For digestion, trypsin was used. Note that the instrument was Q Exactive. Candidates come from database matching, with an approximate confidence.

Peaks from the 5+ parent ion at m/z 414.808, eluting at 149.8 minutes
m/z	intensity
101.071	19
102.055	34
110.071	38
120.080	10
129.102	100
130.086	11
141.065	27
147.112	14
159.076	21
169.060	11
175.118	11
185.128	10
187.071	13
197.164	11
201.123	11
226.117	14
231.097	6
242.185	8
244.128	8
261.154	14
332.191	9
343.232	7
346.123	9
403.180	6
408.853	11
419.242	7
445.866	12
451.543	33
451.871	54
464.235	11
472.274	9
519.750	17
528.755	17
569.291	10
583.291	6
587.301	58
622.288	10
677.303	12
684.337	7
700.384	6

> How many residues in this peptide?
Its length is 18 residues.

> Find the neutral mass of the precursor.
Mass (neutral) 2069.004 Da, computed as (m/z − 1.00728) × 5.

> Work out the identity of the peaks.
ion	m/z
imm. Q	101.071
imm. E	102.055
imm. H	110.071
y1-H2O+	129.102
y1-NH3+	130.086
y1+	147.112
b2+	242.185
y2-NH3+	244.128
y2+	261.154
y3+	332.191
b3+	343.232
internal-TED	346.123
y8++	464.235
b4+	472.274
y9-H2O++	519.750
y9++	528.755
b5-H2O+	569.291
y5+	583.291
b5+	587.301
y12-NH3++	677.303
y6+	684.337
b6+	700.384

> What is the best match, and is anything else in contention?
KITEDLQGEEDKTNHANK (high, 99%)

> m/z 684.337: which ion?
At m/z 684.337 the ion is y6+, which denotes the last 6 residues (TNHANK), charge 1+.

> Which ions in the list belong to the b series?
b2, b3, b4, b5 and b6.

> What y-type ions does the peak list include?
y1, y2, y3, y5, y6, y8 and y9.

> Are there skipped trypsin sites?
Total missed: 2 (after K1 and K12).